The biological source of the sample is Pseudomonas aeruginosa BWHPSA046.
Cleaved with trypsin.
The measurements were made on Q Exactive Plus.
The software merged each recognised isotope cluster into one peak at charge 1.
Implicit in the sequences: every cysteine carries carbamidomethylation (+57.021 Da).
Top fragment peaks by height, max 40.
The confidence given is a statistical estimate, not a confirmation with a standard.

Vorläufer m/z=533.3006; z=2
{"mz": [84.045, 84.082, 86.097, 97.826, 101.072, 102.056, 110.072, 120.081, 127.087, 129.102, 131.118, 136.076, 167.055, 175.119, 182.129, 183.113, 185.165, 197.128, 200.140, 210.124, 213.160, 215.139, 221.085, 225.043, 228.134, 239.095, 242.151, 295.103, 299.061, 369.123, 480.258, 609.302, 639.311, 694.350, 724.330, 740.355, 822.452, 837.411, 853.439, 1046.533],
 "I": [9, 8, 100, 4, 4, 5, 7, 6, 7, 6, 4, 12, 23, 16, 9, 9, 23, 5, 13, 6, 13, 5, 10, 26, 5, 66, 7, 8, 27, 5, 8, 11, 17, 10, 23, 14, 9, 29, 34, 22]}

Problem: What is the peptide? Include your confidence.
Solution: {"LVLTYAETR": "95%"}

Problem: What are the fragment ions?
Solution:
| m/z | ion |
|---|---|
| 84.05 | E-H2O immonium |
| 86.10 | L/I immonium |
| 102.06 | E immonium |
| 136.08 | Y immonium |
| 175.12 | y1 |
| 185.17 | a2 |
| 213.16 | b2 |
| 639.31 | y5 |
| 740.36 | y6 |
| 853.44 | y7 |

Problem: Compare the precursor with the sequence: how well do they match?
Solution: The expected m/z is 533.3006, making the error 0.0 ppm.

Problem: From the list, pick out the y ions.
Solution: y1, y5, y6 and y7.

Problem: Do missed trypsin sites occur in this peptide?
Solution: No missed cleavages.

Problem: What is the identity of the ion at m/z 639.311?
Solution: It is y5 at m/z 639.311: the last 5 residues (YAETR), charge 1+.